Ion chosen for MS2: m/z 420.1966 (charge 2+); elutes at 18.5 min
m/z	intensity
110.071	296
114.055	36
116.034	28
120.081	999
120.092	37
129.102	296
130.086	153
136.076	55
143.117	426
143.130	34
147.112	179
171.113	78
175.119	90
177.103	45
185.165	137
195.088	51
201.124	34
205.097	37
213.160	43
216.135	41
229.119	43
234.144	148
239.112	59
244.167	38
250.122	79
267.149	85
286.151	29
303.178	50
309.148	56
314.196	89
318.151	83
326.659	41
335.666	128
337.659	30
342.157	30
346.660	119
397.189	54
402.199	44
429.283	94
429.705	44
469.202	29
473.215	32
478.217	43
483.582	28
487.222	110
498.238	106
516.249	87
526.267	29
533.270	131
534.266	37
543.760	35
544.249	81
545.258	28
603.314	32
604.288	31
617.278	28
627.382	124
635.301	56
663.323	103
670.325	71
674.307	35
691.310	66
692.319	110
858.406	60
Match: FGHTFCK (0.99)
Molecular formula: C39H54N10O9S
Calculated mass: 838.3796 Da
Mass error: -1.1 ppm
Cleavages seen: 6 of 6
Order not shown by the fragments: none
Marked peaks: 110.07: immonium H, 120.08: immonium F, 129.10: y1-H2O, 130.09: y1-NH3, 147.11: y1, 177.10: a2, 195.09: GH internal, 205.10: b2, 239.11: HT internal, 250.12: y2, 309.15: y5-H2O++, 318.15: y5++, 337.66: y6-H2O++, 342.16: b3, 346.66: y6++, 397.19: y3, 498.24: y4, 617.28: y5-H2O, 635.30: y5, 674.31: y6-H2O, 692.32: y6

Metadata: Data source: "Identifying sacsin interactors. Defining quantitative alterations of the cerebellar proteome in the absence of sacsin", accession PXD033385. Species listed for the study: Homo sapiens and Mus musculus. Sample conditions: strain: C57BL/6; material: cerebellum; genotype: wild type; extract: whole tissue lysate (8 M urea); method: Orbitrap Exploris 480. Proteins were cut into peptides with trypsin. Method used for fragmentation: HCD.